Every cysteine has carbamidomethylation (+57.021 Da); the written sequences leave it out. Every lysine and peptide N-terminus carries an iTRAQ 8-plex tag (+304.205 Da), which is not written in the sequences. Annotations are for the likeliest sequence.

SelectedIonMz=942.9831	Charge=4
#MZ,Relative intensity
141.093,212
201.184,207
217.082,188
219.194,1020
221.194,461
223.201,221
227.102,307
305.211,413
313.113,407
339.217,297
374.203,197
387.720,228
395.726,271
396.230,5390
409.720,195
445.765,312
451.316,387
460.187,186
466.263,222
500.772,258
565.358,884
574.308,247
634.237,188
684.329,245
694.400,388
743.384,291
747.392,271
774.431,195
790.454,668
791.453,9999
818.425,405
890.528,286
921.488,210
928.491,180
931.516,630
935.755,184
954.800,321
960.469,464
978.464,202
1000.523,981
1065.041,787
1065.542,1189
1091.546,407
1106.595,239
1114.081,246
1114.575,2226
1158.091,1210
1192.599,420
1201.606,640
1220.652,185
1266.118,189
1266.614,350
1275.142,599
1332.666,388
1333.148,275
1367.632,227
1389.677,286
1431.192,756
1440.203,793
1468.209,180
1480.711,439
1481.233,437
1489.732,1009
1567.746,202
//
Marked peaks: 217.082 = int(DT) | 227.102 = int(PE) | 305.211 = whole tag | 387.720 = y4-NH3++ | 396.230 = y4++ | 445.765 = y5++ | 451.316 = y1 | 565.358 = y2 | 694.400 = y3 | 747.392 = b4 | 774.431 = y4-NH3 | 790.454 = int(EKEV) | 791.453 = y4 | 818.425 = b5 | 890.528 = y5 | 931.516 = b6 | 1000.523 = b12++ | 1065.041 = b13++ | 1065.542 = b13++ M+1 | 1091.546 = b7 | 1106.595 = y7 | 1114.575 = b14++ | 1158.091 = b15++ | 1192.599 = b16-H2O++ | 1201.606 = b16++ | 1220.652 = y8 | 1266.118 = b17-H2O++ | 1266.614 = b17-NH3++ | 1275.142 = b17++ | 1389.677 = b19++ | 1431.192 = b20-H2O++ | 1440.203 = b20++ | 1480.711 = b21-H2O++ | 1481.233 = b21-NH3++ | 1489.732 = b21++ | 1567.746 = b11
ID: NQAEALCFEAEKEVSSFNDTVPENK, probability 0.99
Modified residues: only the fixed ones | Molecular formula: C142[13C]21H258N41[15N]3O55S | Matched intensity: 81% | Cleavages seen: 18 of 24 | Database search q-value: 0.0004 | Protein: Chaperone protein dnaK (dnaK, A0T0H7) | Neutral mass: 3767.903 Da | Order not fixed by the main ion series: N1-E4, F8-E11

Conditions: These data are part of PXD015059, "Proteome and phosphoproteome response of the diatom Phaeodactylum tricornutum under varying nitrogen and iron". Sample species: Phaeodactylum tricornutum. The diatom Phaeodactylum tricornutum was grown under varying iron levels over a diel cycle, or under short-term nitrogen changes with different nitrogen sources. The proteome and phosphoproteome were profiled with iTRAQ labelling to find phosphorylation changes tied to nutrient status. The sample: material: cells. Proteolytic enzyme: trypsin. For these measurements the instrument was LTQ Orbitrap Velos.